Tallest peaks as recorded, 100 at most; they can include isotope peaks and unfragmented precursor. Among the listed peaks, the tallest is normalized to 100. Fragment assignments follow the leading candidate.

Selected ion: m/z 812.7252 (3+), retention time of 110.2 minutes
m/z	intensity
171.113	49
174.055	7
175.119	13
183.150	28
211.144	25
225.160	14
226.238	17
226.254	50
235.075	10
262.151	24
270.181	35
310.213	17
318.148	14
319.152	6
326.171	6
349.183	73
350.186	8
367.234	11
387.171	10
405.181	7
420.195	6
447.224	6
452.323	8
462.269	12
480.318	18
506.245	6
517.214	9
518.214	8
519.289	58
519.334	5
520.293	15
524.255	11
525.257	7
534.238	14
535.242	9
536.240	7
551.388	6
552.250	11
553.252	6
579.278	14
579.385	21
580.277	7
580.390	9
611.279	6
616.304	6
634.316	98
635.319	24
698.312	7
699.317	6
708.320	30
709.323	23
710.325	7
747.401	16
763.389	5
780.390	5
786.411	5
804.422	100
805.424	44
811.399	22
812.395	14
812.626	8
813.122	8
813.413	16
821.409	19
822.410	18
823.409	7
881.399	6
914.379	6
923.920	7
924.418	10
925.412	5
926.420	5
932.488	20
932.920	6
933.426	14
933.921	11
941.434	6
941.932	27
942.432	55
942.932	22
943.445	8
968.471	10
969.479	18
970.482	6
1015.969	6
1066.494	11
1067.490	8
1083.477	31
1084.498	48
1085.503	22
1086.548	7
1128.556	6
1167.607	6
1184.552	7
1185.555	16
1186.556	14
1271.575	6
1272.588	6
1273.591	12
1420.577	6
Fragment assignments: y1 +R 175.119, y2 +S 262.151, y3 +S 349.183, y4 +L 462.269, y5 +G 519.289, y6 +D 634.316, y7 +L 747.401, y8 +G 804.422, y9 +Q 932.488, y10 +C(triox) 1083.477, b2 +GL 171.113, b3 +V 270.181, b4 +P 367.234, b5 +L 480.318, b6 +V 579.385, b12 1167.607, y6-H2O 616.304, y8-H2O 786.411, a5 452.323, a6 551.388, int. PL-CO 183.150, int. PL 211.144, int. LVP 310.213, y3 isotope 350.186, y5 isotope 520.293, b6 isotope 580.390, y6 isotope 635.319, y8 isotope 805.424
Assignment: GLVPLVGSNNESWC(triox)QGLDGLSSR
Certainty: very likely
Formula: C101H162N30O38S
Calculated mass: 2435.1387 Da
Precursor error: +6.2 ppm
Intensity explained: 47%
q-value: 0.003
Order taken from the database: G1-L2, G7-S12

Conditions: The material is from Arabidopsis thaliana. Sample details: strain: Col-0; genotype: wild type; material: shoot; treatment: abscisic acid (ABA); dose: 50 µM; time: 90 min; extract: phosphopeptide enrichment (HAMMOC). The digesting enzyme was trypsin. Fragmentation was carried out by HCD, with Q Exactive as the instrument.